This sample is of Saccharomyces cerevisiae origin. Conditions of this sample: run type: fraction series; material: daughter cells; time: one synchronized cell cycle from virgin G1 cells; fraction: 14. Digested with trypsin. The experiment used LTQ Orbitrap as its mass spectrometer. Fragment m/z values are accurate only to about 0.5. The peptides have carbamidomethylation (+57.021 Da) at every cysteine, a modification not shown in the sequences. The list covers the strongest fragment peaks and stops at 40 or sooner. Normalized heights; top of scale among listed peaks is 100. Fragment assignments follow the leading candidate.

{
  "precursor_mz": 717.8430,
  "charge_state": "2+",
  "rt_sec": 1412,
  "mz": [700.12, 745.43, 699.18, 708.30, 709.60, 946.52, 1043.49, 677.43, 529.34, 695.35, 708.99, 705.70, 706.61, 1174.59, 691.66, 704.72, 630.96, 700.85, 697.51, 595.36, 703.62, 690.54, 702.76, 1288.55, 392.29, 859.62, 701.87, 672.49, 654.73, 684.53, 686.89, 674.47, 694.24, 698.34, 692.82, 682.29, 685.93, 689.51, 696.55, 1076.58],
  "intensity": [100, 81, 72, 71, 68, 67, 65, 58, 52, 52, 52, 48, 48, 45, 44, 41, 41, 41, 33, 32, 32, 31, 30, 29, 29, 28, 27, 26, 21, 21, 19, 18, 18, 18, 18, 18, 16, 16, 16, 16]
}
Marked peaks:
y10²⁺: 595.36
y11²⁺: 630.96
y12²⁺: 674.47
parent-H2O²⁺: 708.99
y6: 745.43
y7: 859.62
y8: 946.52
Interpretation: SSANESNPLHMNK[Label:13C(6)], 0.99
Modifications: a heavy SILAC label on K13
Chemical formula: C51[13C]6H93N19O22S
Calculated monoisotopic mass: 1433.6665 Da
Error: +3.5 ppm
Explained intensity: 21%
Order not shown by the fragments: N4-E5, P8-K13